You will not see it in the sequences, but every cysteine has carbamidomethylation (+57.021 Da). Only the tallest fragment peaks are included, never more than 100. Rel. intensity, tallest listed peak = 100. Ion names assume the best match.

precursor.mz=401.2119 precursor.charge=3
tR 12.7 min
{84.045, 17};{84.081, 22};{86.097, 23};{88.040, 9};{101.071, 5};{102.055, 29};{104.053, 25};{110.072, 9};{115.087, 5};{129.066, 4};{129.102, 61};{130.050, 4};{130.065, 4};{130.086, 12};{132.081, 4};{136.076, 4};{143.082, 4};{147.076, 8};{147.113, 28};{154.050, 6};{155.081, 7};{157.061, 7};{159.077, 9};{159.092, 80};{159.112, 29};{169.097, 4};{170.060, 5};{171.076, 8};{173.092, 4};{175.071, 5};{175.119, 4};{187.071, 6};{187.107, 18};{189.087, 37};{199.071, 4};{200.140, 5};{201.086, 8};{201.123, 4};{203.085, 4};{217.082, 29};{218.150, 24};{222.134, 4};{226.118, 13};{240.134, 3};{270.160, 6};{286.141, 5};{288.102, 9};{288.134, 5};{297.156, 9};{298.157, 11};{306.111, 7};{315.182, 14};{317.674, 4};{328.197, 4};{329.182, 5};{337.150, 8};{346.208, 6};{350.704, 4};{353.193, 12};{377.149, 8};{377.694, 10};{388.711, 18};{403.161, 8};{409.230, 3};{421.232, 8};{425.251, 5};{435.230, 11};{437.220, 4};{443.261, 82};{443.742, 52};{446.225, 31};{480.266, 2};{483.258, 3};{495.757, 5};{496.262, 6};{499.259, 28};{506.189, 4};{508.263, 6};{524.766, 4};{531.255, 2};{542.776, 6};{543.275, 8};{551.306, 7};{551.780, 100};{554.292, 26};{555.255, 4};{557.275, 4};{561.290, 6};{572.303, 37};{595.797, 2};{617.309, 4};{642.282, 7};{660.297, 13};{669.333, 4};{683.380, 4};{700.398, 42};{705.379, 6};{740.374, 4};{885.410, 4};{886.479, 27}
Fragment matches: 147.113 -> y(1), 218.150 -> y(2), 346.208 -> y(3), 443.261 -> y(4), 222.134 -> y(4)++, 572.303 -> y(5), 700.398 -> y(6), 350.704 -> y(6)++, 886.479 -> y(7), 443.742 -> y(7)++, 508.263 -> y(8)++, 551.780 -> y(9)++, 187.107 -> b(2), 129.102 -> y(1)-H2O, 130.086 -> y(1)-NH3, 200.140 -> y(2)-H2O, 201.123 -> y(2)-NH3, 328.197 -> y(3)-H2O, 329.182 -> y(3)-NH3, 425.251 -> y(4)-H2O, 554.292 -> y(5)-H2O, 435.230 -> y(7)-NH3++, 499.259 -> y(8)-H2O++, 542.776 -> y(9)-H2O++, 169.097 -> b(2)-H2O, 159.112 -> a(2), 189.087 -> internal SE-CO, 199.071 -> internal SE-H2O, 217.082 -> internal SE, 226.118 -> internal PQ, 297.156 -> internal PQA, 315.182 -> internal WK, 403.161 -> internal SEW, 483.258 -> internal KEPQ, 531.255 -> internal SEWK, 84.045 -> immonium E-H2O, 84.081 -> immonium K-NH3, 101.071 -> immonium Q, 102.055 -> immonium E, 159.092 -> immonium W
Putative peptide: VSEWKEPQAK
Certainty: 0.99
Mods: none
Theoretical neutral mass: 1200.6139 Da
Precursor mass error: -0.0 ppm
Cleavages seen: 9 of 9
Protein: DNA damage-binding protein 1 (DDB1, Q16531)
Residues: 487-496
Protein's organism: Homo sapiens
Order not fixed by the main ion series: none

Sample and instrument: Sample organism: Homo sapiens. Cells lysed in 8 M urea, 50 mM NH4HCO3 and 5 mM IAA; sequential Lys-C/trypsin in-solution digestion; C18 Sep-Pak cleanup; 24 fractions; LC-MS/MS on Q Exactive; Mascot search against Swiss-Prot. The method of fragmentation was HCD.